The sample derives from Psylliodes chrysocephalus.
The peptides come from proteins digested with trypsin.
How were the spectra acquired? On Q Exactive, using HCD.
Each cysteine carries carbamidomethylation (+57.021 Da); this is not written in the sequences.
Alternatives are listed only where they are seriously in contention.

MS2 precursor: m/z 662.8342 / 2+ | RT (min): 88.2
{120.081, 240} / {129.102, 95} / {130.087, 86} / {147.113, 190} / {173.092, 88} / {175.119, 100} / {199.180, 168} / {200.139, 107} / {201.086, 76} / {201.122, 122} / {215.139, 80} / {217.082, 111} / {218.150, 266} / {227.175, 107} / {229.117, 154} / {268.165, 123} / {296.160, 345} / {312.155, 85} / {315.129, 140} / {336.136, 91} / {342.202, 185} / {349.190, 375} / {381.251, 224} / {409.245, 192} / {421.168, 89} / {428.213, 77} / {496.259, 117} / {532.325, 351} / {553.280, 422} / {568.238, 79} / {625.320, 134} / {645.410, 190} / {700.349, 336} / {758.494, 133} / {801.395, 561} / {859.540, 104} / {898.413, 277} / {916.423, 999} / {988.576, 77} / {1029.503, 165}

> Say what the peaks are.
y(1) +K (147.113), y(2) +A (218.150), y(3) +M (349.190), y(4) +F (496.259), y(5) +G (553.280), y(6) +F (700.349), y(7) +T (801.395), y(8) +D (916.423), y(9) +L (1029.503), b(3) +[Gln->pyro-Glu]-QAL (296.160), b(4) +L (409.245), b(6) +DT (625.320), y(1)-H2O (129.102), y(1)-NH3 (130.087), y(2)-H2O (200.139), y(2)-NH3 (201.122), y(8)-H2O (898.413), a(3) (268.165), a(4) (381.251), int. LL-CO (199.180), int. DT (217.082), int. LL (227.175), int. LD (229.117), int. GFM (336.136), int. LLD (342.202), immonium F (120.081)

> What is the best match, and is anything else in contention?
[Gln->pyro-Glu]-QALLDTFGFMAK
Reliability: 99%

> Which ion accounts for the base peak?
The peak at m/z 916.423 is assigned to y(8), which represents the last 8 residues (DTFGFMAK), charge 1+.

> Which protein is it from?
Globin domain-containing protein (PSYICH_LOCUS9337, A0A9P0CSF6), residues 131 to 142.